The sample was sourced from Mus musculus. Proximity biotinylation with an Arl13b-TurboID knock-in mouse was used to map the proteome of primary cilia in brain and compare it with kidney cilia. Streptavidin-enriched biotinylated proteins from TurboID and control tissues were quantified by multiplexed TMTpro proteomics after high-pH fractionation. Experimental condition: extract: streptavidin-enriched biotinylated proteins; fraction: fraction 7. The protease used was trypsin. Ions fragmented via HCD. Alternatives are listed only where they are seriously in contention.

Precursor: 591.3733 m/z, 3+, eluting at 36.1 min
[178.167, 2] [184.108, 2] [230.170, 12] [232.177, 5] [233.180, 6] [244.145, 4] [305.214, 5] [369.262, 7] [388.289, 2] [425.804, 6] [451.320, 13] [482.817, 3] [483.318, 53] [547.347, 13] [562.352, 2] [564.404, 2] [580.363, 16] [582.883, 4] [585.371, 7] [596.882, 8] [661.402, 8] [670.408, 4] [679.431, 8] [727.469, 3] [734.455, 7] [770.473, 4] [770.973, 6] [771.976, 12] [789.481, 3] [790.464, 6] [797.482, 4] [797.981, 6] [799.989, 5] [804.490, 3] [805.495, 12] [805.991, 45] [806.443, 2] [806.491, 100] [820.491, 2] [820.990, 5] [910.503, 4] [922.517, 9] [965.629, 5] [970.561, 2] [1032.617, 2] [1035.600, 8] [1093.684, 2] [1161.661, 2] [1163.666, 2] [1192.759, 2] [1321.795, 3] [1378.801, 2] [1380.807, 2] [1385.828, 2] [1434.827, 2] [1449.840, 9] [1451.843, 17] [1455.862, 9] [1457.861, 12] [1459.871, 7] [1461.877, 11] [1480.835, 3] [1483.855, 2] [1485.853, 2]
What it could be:
  [+304.2071]-K[+304.2071]LDQVEK[+304.2071] (confidence 0.99)
Mods: a TMTpro tag on the N-terminus, a TMTpro tag on K1 and a TMTpro tag on K7
Elemental formula: C61[13C]21H141N13[15N]6O22
Calculated mass: 1771.1025 Da
Share of listed intensity explained: 35%
Backbone bonds with an ion: 6 of 6
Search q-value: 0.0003
Organism: Mus musculus
Measured neutral mass: 1771.098 Da
Stretches of unproven order: none
Annotated peaks: 305.214 whole tag | 369.262 b1++ | 425.804 b2++ | 451.320 y1+ | 483.318 b3++ | 547.347 b4++ | 562.352 y2-H2O+ | 580.363 y2+ | 585.371 prec-H2O+++ | 596.882 b5++ | 661.402 b6++ | 679.431 y3+ | 789.481 y4-H2O+ | 790.464 y4-NH3+ | 922.517 y5+ | 965.629 b3+ | 1035.600 y6+ | 1093.684 b4+ | 1192.759 b5+ | 1321.795 b6+